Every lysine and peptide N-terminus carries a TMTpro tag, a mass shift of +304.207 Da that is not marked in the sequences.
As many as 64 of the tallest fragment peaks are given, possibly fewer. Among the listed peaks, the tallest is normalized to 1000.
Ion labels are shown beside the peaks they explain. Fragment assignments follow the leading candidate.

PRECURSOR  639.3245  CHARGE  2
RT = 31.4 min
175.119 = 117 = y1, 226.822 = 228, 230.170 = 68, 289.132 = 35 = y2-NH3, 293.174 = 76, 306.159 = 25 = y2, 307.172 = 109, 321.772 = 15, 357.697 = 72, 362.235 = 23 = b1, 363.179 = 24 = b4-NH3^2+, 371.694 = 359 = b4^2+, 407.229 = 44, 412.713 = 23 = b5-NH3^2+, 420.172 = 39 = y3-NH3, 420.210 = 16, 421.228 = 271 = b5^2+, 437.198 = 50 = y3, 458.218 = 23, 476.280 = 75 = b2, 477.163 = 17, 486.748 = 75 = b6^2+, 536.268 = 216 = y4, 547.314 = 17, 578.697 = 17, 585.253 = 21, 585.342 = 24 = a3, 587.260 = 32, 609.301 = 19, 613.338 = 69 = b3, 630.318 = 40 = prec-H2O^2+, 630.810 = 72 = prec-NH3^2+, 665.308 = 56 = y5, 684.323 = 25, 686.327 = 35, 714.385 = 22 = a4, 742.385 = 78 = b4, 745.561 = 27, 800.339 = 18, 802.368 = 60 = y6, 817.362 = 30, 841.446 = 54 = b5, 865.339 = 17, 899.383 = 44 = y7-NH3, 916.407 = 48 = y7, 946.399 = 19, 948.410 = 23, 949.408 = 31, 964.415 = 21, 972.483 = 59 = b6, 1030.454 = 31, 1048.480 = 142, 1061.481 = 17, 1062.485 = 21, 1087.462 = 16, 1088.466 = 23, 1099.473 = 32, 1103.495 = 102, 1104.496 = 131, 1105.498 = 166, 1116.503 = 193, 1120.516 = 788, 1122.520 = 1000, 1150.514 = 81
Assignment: GNHEVMMR
Certainty: very strong, 99%
Other candidates: none found
Mods: only the fixed ones; Elemental formula: C46[13C]7H89N15[15N]2O15S2; Precursor mass error: +0.3 ppm; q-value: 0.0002; Order not shown by the fragments: none

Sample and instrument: Protease for the digest: trypsin. Instrument | Orbitrap Fusion Lumos.